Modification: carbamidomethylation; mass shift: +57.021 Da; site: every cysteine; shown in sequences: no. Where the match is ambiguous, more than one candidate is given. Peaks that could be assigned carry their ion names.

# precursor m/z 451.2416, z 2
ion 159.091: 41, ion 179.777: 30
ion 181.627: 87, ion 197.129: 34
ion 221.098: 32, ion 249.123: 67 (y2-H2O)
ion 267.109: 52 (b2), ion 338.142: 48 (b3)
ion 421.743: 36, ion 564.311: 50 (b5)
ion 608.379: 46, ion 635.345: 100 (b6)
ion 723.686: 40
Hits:
#1 EHALLAFT	high
Mods: none | Backbone bonds with an ion: 4 of 7 | Protein match: Elongation factor 1-alpha (TEF1, P02994) | Observed mass: 900.469 Da | Order not shown by the fragments: E1-H2, F7-T8

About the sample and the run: The sample derives from Saccharomyces cerevisiae. Sample conditions: strain: BY4741; material: isolated vacuoles; genotype: wild type; time: stationary phase. Proteins were cut into peptides with trypsin. Recorded with HCD fragmentation (instrument: Orbitrap Eclipse).